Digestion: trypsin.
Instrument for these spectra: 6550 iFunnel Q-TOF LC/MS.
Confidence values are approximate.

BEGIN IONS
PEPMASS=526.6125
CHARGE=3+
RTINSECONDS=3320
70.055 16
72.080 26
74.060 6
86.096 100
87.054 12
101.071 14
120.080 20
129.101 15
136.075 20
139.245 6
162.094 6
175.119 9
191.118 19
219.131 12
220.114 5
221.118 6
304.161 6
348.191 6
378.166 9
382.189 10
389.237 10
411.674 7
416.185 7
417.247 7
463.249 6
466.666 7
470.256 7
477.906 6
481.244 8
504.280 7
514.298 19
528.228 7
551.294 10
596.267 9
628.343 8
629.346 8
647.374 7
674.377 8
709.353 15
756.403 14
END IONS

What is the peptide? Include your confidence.
FAYVDILQNPEIR, probability 99%

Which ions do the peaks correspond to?
72.08,Imm-V
86.10,Imm-L/I
87.05,Imm-N
101.07,Imm-Q
120.08,Imm-F
136.08,Imm-Y
175.12,y1
191.12,a2
378.17,int(YVD)
417.25,y3
481.24,b4
514.30,y4
596.27,b5
628.34,y5
709.35,b6
756.40,y6

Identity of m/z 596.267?
That peak, m/z 596.267, is b5: the first 5 residues (FAYVD), charge 1+.

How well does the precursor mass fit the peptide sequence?
The expected m/z is 526.6156, making the error -5.9 ppm.

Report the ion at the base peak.
Peak m/z 86.096 -> Imm-L/I: the immonium ion of leucine or isoleucine.